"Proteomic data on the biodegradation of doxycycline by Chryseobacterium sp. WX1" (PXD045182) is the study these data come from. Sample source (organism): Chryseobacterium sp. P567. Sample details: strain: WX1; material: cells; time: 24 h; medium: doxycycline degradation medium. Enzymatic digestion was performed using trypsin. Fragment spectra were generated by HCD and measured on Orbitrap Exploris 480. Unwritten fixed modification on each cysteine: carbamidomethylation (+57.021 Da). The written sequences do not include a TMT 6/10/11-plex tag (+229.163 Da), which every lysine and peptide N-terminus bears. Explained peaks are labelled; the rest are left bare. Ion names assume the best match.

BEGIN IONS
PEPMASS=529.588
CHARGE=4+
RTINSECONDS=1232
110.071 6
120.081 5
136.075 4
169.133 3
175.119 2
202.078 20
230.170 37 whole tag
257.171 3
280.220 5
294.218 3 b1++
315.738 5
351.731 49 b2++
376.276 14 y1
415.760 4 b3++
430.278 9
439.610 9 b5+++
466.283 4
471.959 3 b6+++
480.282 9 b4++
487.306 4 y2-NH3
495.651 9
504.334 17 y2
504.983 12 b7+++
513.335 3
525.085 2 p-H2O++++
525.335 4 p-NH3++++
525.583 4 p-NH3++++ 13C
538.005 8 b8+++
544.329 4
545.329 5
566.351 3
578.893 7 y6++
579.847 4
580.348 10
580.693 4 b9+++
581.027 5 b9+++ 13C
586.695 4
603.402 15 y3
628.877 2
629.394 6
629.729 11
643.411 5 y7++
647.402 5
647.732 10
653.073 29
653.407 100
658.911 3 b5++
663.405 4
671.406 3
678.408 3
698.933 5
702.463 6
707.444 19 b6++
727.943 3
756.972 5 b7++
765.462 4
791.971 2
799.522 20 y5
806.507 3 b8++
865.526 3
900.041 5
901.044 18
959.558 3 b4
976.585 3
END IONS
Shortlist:
* KDQEKPVVQK (99%)
Mods: only the fixed ones; Molecular formula: C84[13C]16H171N19[15N]4O25; Explained intensity: 45%; Observed mass: 2114.323 Da; Residues whose order the peaks leave open: none